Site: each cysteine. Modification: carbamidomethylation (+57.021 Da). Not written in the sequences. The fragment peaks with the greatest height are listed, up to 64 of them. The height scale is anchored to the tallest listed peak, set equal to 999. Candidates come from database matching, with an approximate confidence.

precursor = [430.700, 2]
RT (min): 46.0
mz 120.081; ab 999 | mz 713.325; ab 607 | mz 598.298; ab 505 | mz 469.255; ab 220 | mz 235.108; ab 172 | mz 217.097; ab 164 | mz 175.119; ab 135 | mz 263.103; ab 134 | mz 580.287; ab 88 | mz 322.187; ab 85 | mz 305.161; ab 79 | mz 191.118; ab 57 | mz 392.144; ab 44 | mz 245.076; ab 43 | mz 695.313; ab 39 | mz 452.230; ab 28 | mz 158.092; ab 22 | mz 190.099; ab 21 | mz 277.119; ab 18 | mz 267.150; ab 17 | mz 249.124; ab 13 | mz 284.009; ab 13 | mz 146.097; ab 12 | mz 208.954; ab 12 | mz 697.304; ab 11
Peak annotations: 175.12 -> y1 +R; 322.19 -> y2 +F; 469.26 -> y3 +F; 598.30 -> y4 +E; 713.33 -> y5 +D; 263.10 -> b2 +FD; 392.14 -> b3 +E; 158.09 -> y1-17; 305.16 -> y2-17; 452.23 -> y3-17; 580.29 -> y4-18; 695.31 -> y5-18; 235.11 -> a2; 245.08 -> internal DE; 249.12 -> internal EF-28; 277.12 -> internal EF; 120.08 -> Imm-F
Likeliest peptide: FDEFFR [99%]
Modifications: none
Chemical formula: C42H53N9O11
Explained intensity: 91%
Bonds covered: 5 of 5
Source protein: Glypican-6 (GPC6, Q9Y625)
Residues: 105-110
Protein's organism: Homo sapiens
Precursor neutral mass: 859.385 Da

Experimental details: Taxonomy: Homo sapiens. The peptides come from proteins digested with trypsin. Frag. method: HCD.